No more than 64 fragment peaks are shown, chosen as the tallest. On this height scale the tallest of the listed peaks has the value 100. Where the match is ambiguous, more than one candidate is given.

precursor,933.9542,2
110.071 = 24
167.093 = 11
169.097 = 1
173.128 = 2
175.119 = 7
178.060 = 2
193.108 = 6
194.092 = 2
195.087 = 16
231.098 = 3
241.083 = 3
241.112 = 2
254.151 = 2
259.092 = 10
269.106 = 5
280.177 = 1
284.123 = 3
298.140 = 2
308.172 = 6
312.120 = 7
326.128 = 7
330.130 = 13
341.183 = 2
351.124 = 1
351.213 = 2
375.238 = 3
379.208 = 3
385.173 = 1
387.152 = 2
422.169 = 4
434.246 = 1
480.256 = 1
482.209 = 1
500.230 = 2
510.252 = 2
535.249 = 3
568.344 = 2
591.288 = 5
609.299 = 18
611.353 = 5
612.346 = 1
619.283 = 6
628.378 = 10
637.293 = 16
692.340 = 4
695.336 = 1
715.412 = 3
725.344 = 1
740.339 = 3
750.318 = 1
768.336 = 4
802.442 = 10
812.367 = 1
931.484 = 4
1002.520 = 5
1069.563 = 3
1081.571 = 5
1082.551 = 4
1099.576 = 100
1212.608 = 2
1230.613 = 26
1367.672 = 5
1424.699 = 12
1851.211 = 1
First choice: EEAIGHMPAESSPGVSIR
Est. probability: 99%
Calculated monoisotopic mass: 1865.8942 Da
Precursor mass error: -0.2 ppm
Taxon: Haloferax volcanii
Observed mass: 1865.894 Da
Order not fixed by the main ion series: P13-V15, S16-I17
Peak identities: 110.07 -> immonium H; 167.09 -> int GH-CO; 169.10 -> int PA; 175.12 -> y1; 195.09 -> int GH; 231.10 -> a2; 241.08 -> b2-H2O; 241.11 -> int HM-CO; 254.15 -> int PGV; 259.09 -> b2; 269.11 -> int HM; 298.14 -> int PAE; 308.17 -> int IGH; 312.12 -> b3-H2O; 326.13 -> int GHM; 330.13 -> b3; 341.18 -> int SPGV; 375.24 -> y3; 379.21 -> int AIGH; 385.17 -> int PAES; 500.23 -> b5; 609.30 -> a6; 611.35 -> y6-NH3; 619.28 -> b6-H2O; 628.38 -> y6; 637.29 -> b6; 715.41 -> y7; 740.34 -> a7; 750.32 -> b7-H2O; 768.34 -> b7; 802.44 -> y8; 931.48 -> y9; 1002.52 -> y10; 1081.57 -> y11-H2O; 1082.55 -> y11-NH3; 1099.58 -> y11; 1212.61 -> y12-H2O; 1230.61 -> y12; 1367.67 -> y13; 1424.70 -> y14

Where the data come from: The sample was taken from Haloferax volcanii. The sample: material: cytoplasmic extract, nickel affinity eluate; extract: His6-tag co-affinity isolation, tryptic digest. Protein digestion was performed with trypsin. How were the spectra acquired? On LTQ Orbitrap Velos, using HCD.